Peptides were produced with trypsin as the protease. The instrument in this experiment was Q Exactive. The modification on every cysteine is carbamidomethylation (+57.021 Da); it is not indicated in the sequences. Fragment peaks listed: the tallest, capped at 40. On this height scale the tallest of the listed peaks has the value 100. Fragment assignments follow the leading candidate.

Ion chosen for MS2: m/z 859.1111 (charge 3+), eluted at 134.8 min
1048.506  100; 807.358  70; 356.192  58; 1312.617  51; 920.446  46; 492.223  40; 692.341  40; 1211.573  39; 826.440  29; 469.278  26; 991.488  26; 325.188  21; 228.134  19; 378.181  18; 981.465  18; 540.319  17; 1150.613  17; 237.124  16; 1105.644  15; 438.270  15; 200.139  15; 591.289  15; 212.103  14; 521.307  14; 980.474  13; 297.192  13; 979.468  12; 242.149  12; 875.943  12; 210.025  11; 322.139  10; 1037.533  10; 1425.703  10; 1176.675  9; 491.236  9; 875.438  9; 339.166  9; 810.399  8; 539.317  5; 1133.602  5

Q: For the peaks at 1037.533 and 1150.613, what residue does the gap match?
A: The match is leucine or isoleucine (L/I): gap 113.080, residue mass 113.084.

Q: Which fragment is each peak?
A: 378.181 [y3 +CAK], 492.223 [y4 +N], 591.289 [y5 +V], 692.341 [y6 +T], 807.358 [y7 +D], 920.446 [y8 +I], 991.488 [y9 +A], 1048.506 [y10 +G], 1211.573 [y11 +Y], 1312.617 [y12 +T], 1425.703 [y13 +I], 875.438 [y17++], 228.134 [b2 +NL], 356.192 [b3 +Q], 469.278 [b4 +I], 540.319 [b5 +A], 826.440 [b8 +QGT], 1037.533 [b11 +PGG], 1150.613 [b12 +L], 339.166 [b3-NH3], 1133.602 [b12-NH3], 200.139 [a2], 212.103 [internal PGG], 242.149 [internal LQ], 322.139 [internal TYG], 325.188 [internal PGGL], 438.270 [internal PGGLI], 539.317 [internal PGGLIT], 875.943 [y17++ iso1]

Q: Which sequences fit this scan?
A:
1. NLQIAQGTPGGLITYGAIDTVNCAK 99%

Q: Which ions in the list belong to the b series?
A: b2, b3, b4, b5, b8, b11 and b12.

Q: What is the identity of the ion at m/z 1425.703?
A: The peak at m/z 1425.703 is assigned to y13, which represents the last 13 residues (ITYGAIDTVNCAK), charge 1+.